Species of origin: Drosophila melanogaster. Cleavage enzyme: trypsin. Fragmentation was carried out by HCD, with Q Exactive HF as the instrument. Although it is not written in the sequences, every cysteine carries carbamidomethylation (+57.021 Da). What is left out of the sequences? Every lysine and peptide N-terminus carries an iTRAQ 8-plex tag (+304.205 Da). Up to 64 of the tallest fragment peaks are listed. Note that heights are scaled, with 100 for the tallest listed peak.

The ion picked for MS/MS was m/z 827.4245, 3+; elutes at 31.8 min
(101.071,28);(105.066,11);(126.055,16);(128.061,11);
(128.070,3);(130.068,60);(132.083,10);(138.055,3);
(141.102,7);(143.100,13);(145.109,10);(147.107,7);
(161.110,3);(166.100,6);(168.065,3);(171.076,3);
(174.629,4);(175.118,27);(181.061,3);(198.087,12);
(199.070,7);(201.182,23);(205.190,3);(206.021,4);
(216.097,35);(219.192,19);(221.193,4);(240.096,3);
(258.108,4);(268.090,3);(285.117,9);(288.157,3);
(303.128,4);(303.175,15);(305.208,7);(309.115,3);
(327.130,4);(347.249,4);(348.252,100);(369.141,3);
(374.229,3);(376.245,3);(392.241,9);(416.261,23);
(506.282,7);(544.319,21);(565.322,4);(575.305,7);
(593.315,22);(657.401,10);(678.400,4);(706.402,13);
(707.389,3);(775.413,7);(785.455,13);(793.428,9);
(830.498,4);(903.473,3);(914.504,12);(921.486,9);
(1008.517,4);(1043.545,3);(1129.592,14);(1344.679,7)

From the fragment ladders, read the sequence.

Charge 3+ and m/z 827.4245 put the neutral mass of the precursor at 2479.252 Da.

Stepping through the y ions from the C-terminus, beginning from water plus a proton (19.018):
y1 175.118: +156.100 = R
y2 303.175: +128.057 = Q
y3 416.261: +113.086 = L/I
y4 544.319: +128.058 = Q
y5 657.401: +113.082 = L/I
y6 785.455: +128.054 = Q
y7 914.504: +129.049 = E
y9 1129.592: +215.088 = tentatively N + T, or Q + S, order unknown
y11 1344.679: +215.087 = tentatively N + T, or Q + S, order unknown
Step from the final y ion to the whole peptide (MH+): 1135.58 = a gap, not read here

In the b series, reading runs from the N-terminus and begins at a proton (1.007):
b1 392.241: +391.234 = S with the terminal +304.21
b2 506.282: +114.041 = N
b3 593.315: +87.033 = S
b4 706.402: +113.087 = L/I
b5 793.428: +87.026 = S
b6 921.486: +128.058 = Q
b7 1008.517: +87.031 = S

Between the cleavages of b 1008.517 and y 1344.679, by the precursor mass: 128.07 = Q

What the steps support is SNSLSQSQ[215.087][215.088]EQLQLQR; they leave the rest open. L = Leu or Ile.

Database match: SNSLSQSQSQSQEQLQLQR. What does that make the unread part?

SQ accounts for the 215.087 gap (calc. 215.091).
SQ accounts for the 215.088 gap (calc. 215.091).
Peptide mass: 2479.257 Da (calculated).

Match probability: 99%
Marked peaks: 101.071 (Imm-Q); 175.118 (y1); 285.117 (internal SQS-18); 303.128 (internal SQS); 303.175 (y2); 305.208 (whole tag); 392.241 (b1); 416.261 (y3); 506.282 (b2); 544.319 (y4); 565.322 (a3); 575.305 (b3-18); 593.315 (b3); 657.401 (y5); 678.400 (a4); 706.402 (b4); 775.413 (b5-18); 785.455 (y6); 793.428 (b5); 903.473 (b6-18); 914.504 (y7); 921.486 (b6); 1008.517 (b7); 1129.592 (y9); 1344.679 (y11)